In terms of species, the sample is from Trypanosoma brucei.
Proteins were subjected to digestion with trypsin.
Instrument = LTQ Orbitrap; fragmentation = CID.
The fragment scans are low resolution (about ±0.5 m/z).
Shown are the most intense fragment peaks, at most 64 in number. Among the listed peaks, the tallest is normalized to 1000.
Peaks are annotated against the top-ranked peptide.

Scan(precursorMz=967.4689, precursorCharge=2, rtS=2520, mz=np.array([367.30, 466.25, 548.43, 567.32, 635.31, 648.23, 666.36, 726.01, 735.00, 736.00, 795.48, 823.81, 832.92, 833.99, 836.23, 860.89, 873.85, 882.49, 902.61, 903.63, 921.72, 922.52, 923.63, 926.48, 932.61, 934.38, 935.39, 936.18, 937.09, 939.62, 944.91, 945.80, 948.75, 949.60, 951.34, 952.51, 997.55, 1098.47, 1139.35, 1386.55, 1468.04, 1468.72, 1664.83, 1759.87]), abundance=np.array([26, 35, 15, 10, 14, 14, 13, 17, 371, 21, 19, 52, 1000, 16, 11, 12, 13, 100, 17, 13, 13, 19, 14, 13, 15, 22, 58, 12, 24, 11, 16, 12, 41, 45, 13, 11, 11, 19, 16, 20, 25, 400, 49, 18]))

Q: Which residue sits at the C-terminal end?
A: Arginine, symbol R.

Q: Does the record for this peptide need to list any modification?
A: Yes. Modification list: carbamidomethylation on C13.

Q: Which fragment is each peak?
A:
ion	m/z
y13	1468.72
y13 2+	735.00
y15	1664.83
y15 2+	832.92
y16 2+	882.49
b4	367.30
b5	466.25
b17	1759.87
y15-H2O 2+	823.81

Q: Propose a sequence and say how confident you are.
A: VAVPVPGSETSDC[+57.0215]SPIYR
Chance of being right: 0.99

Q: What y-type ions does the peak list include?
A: y13, y15 and y16.

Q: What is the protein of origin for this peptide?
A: Fatty acyl CoA synthetase 3 (Tb09.160.2810, Q38FB8), residues 32 to 49; it is shared, with other genes numbering 1.

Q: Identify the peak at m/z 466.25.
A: The signal at m/z 466.25 corresponds to b5, namely the first 5 residues (VAVPV), charge 1+.